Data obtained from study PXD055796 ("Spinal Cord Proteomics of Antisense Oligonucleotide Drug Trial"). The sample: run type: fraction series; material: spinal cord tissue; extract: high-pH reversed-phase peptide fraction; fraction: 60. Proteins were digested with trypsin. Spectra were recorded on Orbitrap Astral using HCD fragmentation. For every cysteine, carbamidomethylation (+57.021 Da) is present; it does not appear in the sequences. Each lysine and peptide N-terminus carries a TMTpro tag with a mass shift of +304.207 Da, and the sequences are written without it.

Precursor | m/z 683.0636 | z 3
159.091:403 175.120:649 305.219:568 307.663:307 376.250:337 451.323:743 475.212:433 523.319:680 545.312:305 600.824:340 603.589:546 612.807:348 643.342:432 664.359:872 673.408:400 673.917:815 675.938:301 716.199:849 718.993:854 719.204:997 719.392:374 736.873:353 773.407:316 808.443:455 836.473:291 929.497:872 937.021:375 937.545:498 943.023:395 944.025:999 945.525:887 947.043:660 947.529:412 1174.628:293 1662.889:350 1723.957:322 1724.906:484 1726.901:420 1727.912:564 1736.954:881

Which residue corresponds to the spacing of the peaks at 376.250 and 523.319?
gap=147.069; residue=phenylalanine (F); residue mass=147.068

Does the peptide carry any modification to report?
No modification to report.

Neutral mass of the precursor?
Applying (m/z − 1.00728) × 3 yields 2046.169 Da.

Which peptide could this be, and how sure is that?
AFYKGVAPLWMR (prob. 99%)

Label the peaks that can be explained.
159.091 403 immonium W
175.120 649 y1
305.219 568 unknown
307.663 307 unknown
376.250 337 b1
451.323 743 unknown
475.212 433 y3-NH3
523.319 680 b2
545.312 305 unknown
600.824 340 unknown
603.589 546 unknown
612.807 348 unknown
643.342 432 unknown
664.359 872 unknown
673.408 400 b7^2
673.917 815 unknown
675.938 301 unknown
716.199 849 unknown
718.993 854 unknown
719.204 997 unknown
719.392 374 unknown
736.873 353 unknown
773.407 316 y6
808.443 455 unknown
836.473 291 y11^2
929.497 872 y8
937.021 375 b11^2
937.545 498 unknown
943.023 395 unknown
944.025 999 unknown
945.525 887 unknown
947.043 660 unknown
947.529 412 unknown
1174.628 293 unknown
1662.889 350 unknown
1723.957 322 unknown
1724.906 484 unknown
1726.901 420 unknown
1727.912 564 unknown
1736.954 881 unknown

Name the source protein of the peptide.
Solute carrier family 25 member 3 (SLC25A3, Q00325), residues 215 to 226.

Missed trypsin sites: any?
The number of missed sites is 1: after K4.

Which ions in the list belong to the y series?
y1, y6, y8 and y11.